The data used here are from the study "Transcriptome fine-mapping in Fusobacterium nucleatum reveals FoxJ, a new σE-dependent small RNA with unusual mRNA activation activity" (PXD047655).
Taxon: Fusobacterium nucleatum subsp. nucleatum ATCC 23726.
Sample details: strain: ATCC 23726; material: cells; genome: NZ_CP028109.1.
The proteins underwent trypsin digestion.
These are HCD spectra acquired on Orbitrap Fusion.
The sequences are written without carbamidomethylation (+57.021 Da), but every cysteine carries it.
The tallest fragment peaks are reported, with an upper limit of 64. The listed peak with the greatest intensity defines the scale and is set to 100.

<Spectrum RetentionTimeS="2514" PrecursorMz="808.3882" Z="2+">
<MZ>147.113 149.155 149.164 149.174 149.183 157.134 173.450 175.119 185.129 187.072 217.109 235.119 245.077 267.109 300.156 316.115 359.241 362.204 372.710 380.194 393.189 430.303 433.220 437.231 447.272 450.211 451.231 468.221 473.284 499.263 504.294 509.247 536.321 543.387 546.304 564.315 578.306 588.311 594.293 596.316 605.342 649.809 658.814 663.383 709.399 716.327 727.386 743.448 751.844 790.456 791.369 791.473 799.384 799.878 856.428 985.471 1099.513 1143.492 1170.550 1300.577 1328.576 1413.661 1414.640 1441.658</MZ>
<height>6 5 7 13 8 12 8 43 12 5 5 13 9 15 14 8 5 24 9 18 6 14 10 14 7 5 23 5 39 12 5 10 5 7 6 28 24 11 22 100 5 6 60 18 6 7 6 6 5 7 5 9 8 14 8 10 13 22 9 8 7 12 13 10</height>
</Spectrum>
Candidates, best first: {"LADEANEERDNALR": "near certain, 99%"}
Modifications: none
Precursor error: +1.3 ppm
Intensity explained: 46%
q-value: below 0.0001
Protein match: DUF2207 domain-containing protein (HMPREF0397_0905, D5RCH0)
Location: 238-251
Taxon: Fusobacterium nucleatum
Measured neutral mass: 1614.762 Da
Residues the ladder does not order: A5-E7, E8-R9
Interpreted peaks: 157.134 a2 | 175.119 y1 | 185.129 b2 | 187.072 int. AD | 245.077 int. DE | 300.156 b3 | 316.115 int. ADE | 359.241 y3 | 437.231 y7++ | 473.284 y4 | 588.311 y5 | 594.293 y10++ | 649.809 y11-H2O++ | 658.814 y11++ | 716.327 y12++ | 727.386 y6-NH3 | 751.844 y13++ | 799.384 precursor-H2O++ | 799.878 precursor-NH3++ | 856.428 y7-NH3 | 985.471 y8-NH3 | 1099.513 y9-NH3 | 1143.492 b10 | 1170.550 y10-NH3 | 1300.577 a12 | 1328.576 b12 | 1413.661 a13 | 1441.658 b13